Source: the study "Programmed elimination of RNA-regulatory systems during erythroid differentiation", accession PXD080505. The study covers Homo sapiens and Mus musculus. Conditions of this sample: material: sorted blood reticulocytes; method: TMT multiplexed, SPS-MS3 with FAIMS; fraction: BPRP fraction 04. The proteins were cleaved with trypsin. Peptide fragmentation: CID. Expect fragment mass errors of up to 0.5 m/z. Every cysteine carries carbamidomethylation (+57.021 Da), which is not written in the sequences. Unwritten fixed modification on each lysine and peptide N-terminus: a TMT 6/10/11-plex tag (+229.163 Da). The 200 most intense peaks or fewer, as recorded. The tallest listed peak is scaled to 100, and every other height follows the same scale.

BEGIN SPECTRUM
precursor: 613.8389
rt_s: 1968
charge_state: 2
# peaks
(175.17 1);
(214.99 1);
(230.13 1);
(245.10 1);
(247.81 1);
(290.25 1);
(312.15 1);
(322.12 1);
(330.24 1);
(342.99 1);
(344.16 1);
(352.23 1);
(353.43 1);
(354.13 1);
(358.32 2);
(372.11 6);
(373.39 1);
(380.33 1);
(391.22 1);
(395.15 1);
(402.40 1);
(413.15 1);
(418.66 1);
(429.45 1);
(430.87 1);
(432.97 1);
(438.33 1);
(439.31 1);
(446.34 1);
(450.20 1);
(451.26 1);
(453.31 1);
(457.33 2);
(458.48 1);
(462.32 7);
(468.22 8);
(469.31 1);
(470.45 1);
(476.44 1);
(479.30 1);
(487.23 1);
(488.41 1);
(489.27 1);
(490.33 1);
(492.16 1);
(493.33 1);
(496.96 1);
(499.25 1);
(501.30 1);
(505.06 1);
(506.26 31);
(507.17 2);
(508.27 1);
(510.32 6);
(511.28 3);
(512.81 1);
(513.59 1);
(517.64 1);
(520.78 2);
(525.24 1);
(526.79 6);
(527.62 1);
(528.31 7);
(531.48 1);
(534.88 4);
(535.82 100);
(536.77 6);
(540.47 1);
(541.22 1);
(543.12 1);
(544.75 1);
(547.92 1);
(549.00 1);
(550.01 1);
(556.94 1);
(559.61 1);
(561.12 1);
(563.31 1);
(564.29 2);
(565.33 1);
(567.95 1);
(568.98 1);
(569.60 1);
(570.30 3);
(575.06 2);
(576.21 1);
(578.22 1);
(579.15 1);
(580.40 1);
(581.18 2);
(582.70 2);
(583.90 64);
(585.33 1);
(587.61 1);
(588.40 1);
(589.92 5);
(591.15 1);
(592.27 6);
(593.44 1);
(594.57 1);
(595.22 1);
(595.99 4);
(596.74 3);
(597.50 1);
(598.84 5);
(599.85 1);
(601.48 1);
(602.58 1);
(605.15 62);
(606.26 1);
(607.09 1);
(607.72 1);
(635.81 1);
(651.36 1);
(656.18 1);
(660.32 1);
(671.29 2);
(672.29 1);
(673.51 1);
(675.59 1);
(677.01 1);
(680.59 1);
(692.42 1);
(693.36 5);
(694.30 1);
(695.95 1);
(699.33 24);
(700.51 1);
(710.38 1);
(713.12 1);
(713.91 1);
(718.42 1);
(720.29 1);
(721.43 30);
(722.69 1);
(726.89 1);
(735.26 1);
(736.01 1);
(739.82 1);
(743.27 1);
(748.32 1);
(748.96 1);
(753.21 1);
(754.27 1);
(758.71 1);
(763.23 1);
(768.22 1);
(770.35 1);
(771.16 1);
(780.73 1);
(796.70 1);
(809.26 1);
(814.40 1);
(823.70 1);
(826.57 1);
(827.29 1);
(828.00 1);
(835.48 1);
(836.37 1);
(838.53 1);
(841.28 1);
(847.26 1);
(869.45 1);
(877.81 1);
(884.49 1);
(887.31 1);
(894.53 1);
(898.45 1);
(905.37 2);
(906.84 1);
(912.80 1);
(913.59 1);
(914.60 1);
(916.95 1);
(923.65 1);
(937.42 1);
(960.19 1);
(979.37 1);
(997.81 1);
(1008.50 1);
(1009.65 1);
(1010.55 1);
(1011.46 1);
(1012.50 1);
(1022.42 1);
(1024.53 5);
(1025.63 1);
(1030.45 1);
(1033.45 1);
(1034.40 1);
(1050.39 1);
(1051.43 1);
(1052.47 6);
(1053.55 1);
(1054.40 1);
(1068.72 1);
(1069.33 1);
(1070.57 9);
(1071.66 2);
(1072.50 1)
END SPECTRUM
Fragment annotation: 506.26 y4+; 358.32 b1+; 570.30 b3+; 721.43 b4+; 905.37 b6+; 1052.47 b7+; 693.36 a4+; 1024.53 a7+; 605.15 prec-H2O++; 507.17 y4+ isotope; 1053.55 b7+ isotope
Possible sequences:
1. QVLEPSFR plus a sodium ion in place of a proton (+21.982 Da), site not determined, probability 0.90
Neutral mass: 1225.663 Da